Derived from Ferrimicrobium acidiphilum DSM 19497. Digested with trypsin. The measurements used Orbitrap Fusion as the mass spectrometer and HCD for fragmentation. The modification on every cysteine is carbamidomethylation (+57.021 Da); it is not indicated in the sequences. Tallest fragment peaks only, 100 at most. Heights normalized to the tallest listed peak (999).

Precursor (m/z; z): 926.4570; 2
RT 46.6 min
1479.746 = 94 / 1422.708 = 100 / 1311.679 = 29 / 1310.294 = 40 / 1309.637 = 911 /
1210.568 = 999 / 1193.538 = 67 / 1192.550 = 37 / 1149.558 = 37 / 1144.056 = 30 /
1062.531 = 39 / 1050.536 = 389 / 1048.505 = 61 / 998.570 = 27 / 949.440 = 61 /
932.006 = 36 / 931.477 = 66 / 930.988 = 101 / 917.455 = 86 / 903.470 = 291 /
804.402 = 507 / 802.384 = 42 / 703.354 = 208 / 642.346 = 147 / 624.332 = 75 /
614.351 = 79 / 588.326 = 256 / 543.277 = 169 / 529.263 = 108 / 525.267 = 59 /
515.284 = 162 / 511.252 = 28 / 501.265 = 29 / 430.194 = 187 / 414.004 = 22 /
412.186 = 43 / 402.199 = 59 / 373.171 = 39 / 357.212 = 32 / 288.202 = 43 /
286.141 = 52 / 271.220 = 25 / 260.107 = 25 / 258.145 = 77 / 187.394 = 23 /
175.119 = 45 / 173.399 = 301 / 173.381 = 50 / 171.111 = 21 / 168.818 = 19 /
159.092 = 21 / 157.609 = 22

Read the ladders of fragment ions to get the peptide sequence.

Converting the precursor at m/z 926.4570 (2+) to neutral mass gives 1850.899 Da.

y series, read from the C-terminus, beginning at water plus a proton (19.018):
y1 175.119: +156.101 = R
y2 288.202: +113.083 = L/I
y 588.326: +300.124 = perhaps H + Y, or N + W (order unknown)
y 703.354: +115.028 = maybe D
y 804.402: +101.048 = T
y 903.470: +99.068 = V
y 1050.536: +147.066 = F
y 1210.568: +160.032 = C(+57.02)
y 1309.637: +99.069 = V
y 1422.708: +113.071 = L/I
y 1479.746: +57.038 = G
From: last y ion; to: whole peptide (MH+); difference: 372.16 = maybe W + W

b ions in order from the N-terminus, measured from a proton (1.007):
b2 171.111: +170.104 = perhaps A + V, or G + L/I (order unknown)
b3 286.141: +115.030 = D
b4 373.171: +87.030 = S
b5 430.194: +57.023 = G
b6 543.277: +113.083 = L/I
b7 642.346: +99.069 = V
b8 802.384: +160.038 = C(+57.02)
b9 949.440: +147.056 = F
b10 1048.505: +99.065 = V
b11 1149.558: +101.053 = T

That gives <gap 170.104>DSGLVCFVT<gap 115.028><gap 300.124>LR; these steps do not settle the rest. L is written for L/I.

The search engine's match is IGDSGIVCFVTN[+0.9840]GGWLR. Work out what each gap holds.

IG accounts for the 170.104 gap (calc. 170.106).
N[+0.9840] accounts for the 115.028 gap (calc. 115.027).
GGW accounts for the 300.124 gap (calc. 300.122).
Calculated mass 1850.899 Da; observed 1850.899 Da.

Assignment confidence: 99%
Explained peaks: 1210.568 [y10], 1309.637 [y11], 804.402 [y7], 1050.536 [y9], 903.470 [y8], 588.326 [y5], 703.354 [y6], 430.194 [b5], 543.277 [b6], 515.284 [a6], 642.346 [b7], 1422.708 [y12], 1479.746 [y13], 917.455 [prec-H2O++], 614.351 [a7], 258.145 [a3], 624.332 [b7-H2O], 1193.538 [y10-NH3], 949.440 [b9], 1048.505 [b10], 402.199 [a5], 525.267 [b6-H2O], 286.141 [b3], 175.119 [y1], 288.202 [y2], 412.186 [b5-H2O], 802.384 [b8], 373.171 [b4], 1149.558 [b11], 1192.550 [y10-H2O], 357.212 [internal SGIV], 260.107 [internal VC], 171.111 [b2], 159.092 [W immonium]